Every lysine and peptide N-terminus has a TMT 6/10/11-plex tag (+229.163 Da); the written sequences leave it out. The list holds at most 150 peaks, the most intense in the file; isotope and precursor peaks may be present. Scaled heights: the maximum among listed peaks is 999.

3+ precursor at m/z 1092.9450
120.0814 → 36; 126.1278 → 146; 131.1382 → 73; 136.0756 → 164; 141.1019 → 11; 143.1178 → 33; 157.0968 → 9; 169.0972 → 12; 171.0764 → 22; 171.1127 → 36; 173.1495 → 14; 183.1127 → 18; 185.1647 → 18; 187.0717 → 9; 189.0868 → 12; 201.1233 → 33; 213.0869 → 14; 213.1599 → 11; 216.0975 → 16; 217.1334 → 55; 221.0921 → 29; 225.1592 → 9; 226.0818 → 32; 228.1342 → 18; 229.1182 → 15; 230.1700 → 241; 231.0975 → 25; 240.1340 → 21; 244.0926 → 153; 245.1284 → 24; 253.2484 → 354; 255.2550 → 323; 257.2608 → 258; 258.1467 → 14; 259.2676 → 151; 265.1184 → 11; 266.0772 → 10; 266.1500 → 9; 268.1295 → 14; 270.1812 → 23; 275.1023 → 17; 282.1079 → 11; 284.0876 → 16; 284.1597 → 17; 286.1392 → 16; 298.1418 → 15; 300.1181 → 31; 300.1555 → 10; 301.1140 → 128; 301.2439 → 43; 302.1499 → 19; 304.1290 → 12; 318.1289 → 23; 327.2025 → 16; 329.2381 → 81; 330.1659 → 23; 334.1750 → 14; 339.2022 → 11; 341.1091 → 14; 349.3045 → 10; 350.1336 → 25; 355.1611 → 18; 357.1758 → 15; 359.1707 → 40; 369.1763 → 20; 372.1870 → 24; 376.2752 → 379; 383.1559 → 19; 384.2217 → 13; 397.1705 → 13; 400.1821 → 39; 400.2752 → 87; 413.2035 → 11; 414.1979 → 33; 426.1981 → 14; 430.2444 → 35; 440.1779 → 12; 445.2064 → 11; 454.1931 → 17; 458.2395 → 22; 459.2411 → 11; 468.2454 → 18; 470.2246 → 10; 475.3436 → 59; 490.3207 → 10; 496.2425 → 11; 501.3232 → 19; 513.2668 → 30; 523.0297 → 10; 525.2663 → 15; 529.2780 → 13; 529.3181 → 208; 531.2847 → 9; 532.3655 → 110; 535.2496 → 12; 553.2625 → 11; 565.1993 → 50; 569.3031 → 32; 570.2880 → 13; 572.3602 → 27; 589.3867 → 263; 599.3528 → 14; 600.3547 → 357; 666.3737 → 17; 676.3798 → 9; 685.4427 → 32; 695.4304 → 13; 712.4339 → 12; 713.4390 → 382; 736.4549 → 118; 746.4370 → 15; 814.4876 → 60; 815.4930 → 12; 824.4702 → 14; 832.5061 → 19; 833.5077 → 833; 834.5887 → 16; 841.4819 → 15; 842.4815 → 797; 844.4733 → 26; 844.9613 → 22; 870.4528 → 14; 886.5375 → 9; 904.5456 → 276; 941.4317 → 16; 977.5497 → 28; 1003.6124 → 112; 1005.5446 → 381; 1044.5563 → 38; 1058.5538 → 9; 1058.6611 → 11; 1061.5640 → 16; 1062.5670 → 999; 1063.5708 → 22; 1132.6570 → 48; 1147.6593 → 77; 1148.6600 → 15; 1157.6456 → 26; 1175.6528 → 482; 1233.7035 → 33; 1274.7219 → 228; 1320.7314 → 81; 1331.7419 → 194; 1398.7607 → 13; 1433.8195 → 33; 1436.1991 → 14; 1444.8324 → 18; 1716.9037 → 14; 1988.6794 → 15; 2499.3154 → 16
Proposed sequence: VAEALEYGLVGINEGVISTEVAPFGGVK
Estimated confidence: very strong, 99%
Monoisotopic mass: 3275.8059 Da; Share of listed intensity explained: 81%; Bonds covered: 24 of 27; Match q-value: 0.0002; Organism: Pisum sativum; Order not fixed by the main ion series: N13-V16
Assigned peaks: 120.0814 [F immonium], 126.1278 [reporter ion], 131.1382 [reporter ion], 136.0756 [Y immonium], 141.1019 [internal-AP-CO], 143.1178 [internal-GL-CO], 157.0968 [internal-VG], 169.0972 [internal-AP], 171.0764 [internal-ST-H2O], 171.1127 [internal-GL], 183.1127 [internal-IS-H2O], 185.1647 [internal-LV-CO], 187.0717 [internal-EG], 189.0868 [internal-ST], 201.1233 [internal-IS], 213.0869 [internal-TE-H2O], 213.1599 [internal-LV], 216.0975 [internal-NE-CO], 217.1334 [internal-PF-CO], 221.0921 [internal-YG], 226.0818 [internal-NE-H2O], 228.1342 [internal-IN], 229.1182 [internal-EV], 230.1700 [whole tag], 231.0975 [internal-TE], 244.0926 [internal-NE], 245.1284 [internal-PF], 268.1295 [internal-EGV-H2O], 270.1812 [internal-GLV], 286.1392 [internal-EGV], 300.1181 [internal-STE-H2O], 300.1555 [internal-EVA], 301.1140 [internal-NEG], 301.2439 [a1], 302.1499 [internal-PFG], 318.1289 [internal-STE], 327.2025 [internal-GLVG], 329.2381 [b1], 330.1659 [internal-TEV], 334.1750 [internal-YGL], 350.1336 [internal-EYG], 357.1758 [internal-INE], 359.1707 [internal-PFGG], 376.2752 [y1], 384.2217 [internal-VGIN], 400.1821 [internal-NEGV], 400.2752 [b2], 414.1979 [internal-GINE], 458.2395 [internal-PFGGV], 459.2411 [internal-PFGGV M+1], 475.3436 [y2], 501.3232 [a3], 529.3181 [b3], 532.3655 [y3], 572.3602 [y4-NH3], 589.3867 [y4], 600.3547 [b4], 685.4427 [a5], 695.4304 [b5-H2O], 713.4390 [b5], 736.4549 [y5], 814.4876 [a6], 815.4930 [a6 M+1], 824.4702 [b6-H2O], 833.5077 [y6], 842.4815 [b6], 904.5456 [y7], 977.5497 [a7], 1003.6124 [y8], 1005.5446 [b7], 1044.5563 [b8-H2O], 1062.5670 [b8], 1063.5708 [b8 M+1], 1132.6570 [y9], 1147.6593 [a9], 1148.6600 [a9 M+1], 1157.6456 [b9-H2O], 1175.6528 [b9], 1233.7035 [y10], 1274.7219 [b10], 1320.7314 [y11], 1331.7419 [b11], 1433.8195 [y12], 1444.8324 [b12]

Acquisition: The specimen is from Lathyrus oleraceus subsp. oleraceus. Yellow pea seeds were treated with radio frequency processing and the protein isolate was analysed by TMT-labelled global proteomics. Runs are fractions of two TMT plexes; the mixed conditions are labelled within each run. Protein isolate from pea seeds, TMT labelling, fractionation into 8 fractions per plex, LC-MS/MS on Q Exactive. Sample conditions: material: seed protein isolate. For digestion, trypsin was used. Acquisition was done on Q Exactive.